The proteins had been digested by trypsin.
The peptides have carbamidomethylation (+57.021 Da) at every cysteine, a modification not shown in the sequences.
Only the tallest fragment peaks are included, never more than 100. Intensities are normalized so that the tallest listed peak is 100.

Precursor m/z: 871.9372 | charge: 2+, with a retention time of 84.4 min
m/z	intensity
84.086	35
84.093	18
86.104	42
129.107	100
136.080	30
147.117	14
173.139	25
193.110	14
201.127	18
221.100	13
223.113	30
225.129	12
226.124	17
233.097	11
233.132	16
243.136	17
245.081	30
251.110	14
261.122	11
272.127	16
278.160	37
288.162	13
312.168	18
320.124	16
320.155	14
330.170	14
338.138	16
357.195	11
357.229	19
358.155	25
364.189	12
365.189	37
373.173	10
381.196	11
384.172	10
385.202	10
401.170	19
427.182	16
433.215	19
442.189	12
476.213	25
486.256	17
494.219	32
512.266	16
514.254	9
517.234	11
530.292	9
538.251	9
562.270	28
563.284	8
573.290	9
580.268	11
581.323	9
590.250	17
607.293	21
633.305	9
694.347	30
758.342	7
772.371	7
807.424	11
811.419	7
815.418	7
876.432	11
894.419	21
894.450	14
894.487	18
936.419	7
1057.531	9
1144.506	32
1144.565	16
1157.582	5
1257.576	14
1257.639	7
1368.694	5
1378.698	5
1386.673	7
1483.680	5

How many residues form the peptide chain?
Residue count: 15.

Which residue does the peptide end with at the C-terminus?
K (lysine).

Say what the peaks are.
147.117 is y1 +K | 278.160 is y2 +M | 365.189 is y3 +S | 494.219 is y4 +E | 607.293 is y5 +L | 694.347 is y6 +S | 807.424 is y7 +L | 894.450 is y8 +S | 1057.531 is y9 +Y | 1144.565 is y10 +S | 1257.639 is y11 +L | 1386.673 is y12 +E | 815.418 is y14++ +KD | 486.256 is b4 | 1378.698 is b12 | 261.122 is y2-NH3 | 476.213 is y4-H2O | 876.432 is y8-H2O | 1368.694 is y12-H2O | 1483.680 is y13-H2O | 581.323 is b5-H2O | 320.124 is internal SYS-H2O | 330.170 is internal ELS | 338.138 is internal SYS | 364.189 is internal LSY | 373.173 is internal KDE

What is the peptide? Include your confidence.
IKDELSYSLSLESMK (0.99)

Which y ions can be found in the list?
y1, y2, y3, y4, y5, y6, y7, y8, y9, y10, y11, y12 and y14.

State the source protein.
Transcription termination/antitermination protein NusA (nusA, P55977, Helicobacter pylori), residues 91 to 105.

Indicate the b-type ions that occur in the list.
b4 and b12.

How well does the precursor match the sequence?
The mass error is -12.0 ppm, as the calculated m/z is 871.9477.